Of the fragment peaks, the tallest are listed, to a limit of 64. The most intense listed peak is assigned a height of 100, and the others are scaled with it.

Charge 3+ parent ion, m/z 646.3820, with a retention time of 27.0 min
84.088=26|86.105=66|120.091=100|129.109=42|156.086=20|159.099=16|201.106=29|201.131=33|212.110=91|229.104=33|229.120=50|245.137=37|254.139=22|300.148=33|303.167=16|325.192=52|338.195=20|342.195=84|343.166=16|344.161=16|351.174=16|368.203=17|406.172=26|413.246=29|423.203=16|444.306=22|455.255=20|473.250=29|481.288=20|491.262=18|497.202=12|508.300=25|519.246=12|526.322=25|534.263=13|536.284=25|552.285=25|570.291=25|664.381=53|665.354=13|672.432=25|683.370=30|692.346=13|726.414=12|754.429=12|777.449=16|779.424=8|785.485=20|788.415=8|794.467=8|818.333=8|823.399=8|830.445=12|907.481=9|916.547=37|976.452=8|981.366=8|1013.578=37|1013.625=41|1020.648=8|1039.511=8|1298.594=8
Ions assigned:
672.432 → y6
916.547 → y8
1013.625 → y9
664.381 → b6
777.449 → b7
Peptide: IKPNPNIFPMLLDIAIK, probability 0.90
Chemical formula: C92H153N21O22S
Theoretical neutral mass: 1936.1220 Da
Precursor mass error: +1.1 ppm
Cleavages seen: 5 of 16
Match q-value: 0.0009
Order taken from the database: I1-N6, M10-L11, L12-K17

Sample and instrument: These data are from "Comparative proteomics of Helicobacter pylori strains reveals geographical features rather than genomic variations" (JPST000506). Experimental condition: organism: Helicobacter pylori. Proteolytic enzyme: trypsin.